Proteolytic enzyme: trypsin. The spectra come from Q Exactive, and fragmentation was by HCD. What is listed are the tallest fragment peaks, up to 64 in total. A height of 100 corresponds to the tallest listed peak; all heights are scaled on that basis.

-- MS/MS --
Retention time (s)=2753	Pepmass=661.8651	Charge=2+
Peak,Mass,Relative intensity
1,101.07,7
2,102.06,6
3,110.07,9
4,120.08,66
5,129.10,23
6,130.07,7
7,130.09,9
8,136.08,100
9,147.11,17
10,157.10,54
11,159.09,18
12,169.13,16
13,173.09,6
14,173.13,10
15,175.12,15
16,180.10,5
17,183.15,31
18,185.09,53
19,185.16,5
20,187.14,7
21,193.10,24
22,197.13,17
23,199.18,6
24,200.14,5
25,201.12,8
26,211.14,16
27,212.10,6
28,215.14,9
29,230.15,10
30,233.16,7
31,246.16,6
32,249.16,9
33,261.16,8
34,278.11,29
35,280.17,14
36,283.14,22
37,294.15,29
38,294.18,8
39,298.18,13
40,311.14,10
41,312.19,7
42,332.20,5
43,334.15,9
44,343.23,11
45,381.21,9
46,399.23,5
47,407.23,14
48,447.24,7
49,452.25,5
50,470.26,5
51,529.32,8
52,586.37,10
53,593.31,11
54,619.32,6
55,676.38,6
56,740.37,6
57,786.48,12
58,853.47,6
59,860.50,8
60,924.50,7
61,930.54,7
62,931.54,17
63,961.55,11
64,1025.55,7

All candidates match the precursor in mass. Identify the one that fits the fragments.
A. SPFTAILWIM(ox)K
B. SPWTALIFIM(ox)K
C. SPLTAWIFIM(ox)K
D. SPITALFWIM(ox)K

Selected: D, SPITALFWIM(ox)K.

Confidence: 0.99
Peaks accounted for: 120.08 immonium F | 129.10 y1-H2O | 130.09 y1-NH3 | 147.11 y1 | 157.10 a2 | 159.09 immonium W | 185.09 b2 | 230.15 y2-CH4SO | 280.17 b3-H2O | 294.15 y2 | 294.18 PIT-H2O internal | 298.18 b3 | 312.19 PIT internal | 332.20 ALF internal | 343.23 y3-CH4SO | 381.21 b4-H2O | 399.23 b4 | 407.23 y3 | 447.24 LFW internal | 452.25 b5-H2O | 470.26 b5 | 529.32 y4-CH4SO | 593.31 y4 | 676.38 y5-CH4SO | 740.37 y5 | 853.47 y6 | 860.50 y7-CH4SO | 924.50 y7 | 961.55 y8-CH4SO | 1025.55 y8